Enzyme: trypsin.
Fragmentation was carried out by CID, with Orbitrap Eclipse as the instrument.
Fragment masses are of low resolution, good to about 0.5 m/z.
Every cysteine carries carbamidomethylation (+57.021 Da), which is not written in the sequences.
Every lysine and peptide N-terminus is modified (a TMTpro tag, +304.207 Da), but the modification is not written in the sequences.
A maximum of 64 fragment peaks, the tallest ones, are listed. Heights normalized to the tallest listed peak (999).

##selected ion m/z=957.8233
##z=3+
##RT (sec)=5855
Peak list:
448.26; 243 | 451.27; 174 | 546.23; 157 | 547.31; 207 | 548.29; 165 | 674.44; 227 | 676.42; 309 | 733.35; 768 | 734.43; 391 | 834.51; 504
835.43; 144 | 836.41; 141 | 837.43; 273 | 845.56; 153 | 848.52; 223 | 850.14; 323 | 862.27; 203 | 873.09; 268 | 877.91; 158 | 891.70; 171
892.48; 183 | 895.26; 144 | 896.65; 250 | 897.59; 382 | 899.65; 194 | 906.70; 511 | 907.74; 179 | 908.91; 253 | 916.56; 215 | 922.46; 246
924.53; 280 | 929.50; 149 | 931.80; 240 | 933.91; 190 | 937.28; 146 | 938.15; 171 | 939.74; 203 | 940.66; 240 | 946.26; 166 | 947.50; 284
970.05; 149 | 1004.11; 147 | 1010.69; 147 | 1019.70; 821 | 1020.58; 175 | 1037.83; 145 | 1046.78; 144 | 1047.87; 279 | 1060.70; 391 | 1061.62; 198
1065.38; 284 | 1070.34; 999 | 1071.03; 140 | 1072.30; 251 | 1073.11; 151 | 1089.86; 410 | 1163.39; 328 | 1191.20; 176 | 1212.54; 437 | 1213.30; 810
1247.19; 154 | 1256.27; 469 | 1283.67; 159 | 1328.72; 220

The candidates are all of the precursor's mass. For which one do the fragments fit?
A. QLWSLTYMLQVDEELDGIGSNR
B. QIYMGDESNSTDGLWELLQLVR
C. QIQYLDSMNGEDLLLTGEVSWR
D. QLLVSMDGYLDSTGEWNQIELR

Answer: C, QIQYLDSMNGEDLLLTGEVSWR.

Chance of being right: 0.99
Assigned peaks:
448.26	y3+
547.31	y4+
676.42	y5+
733.35	y6+
834.51	y7+
947.50	y8+
1060.70	y9+
546.23	b2+
674.44	b3+
837.43	b4+
1283.67	b8+
850.14	b12++
906.70	b13++
1019.70	b15++
1070.34	b16++
1212.54	b19++
1256.27	b20++
929.50	y8-H2O+
897.59	b13-H2O++
1010.69	b15-H2O++
1089.86	b17-H2O++
1163.39	b18++ or y20++
734.43	y6+ M+1
835.43	y7+ M+1
1061.62	y9+ M+1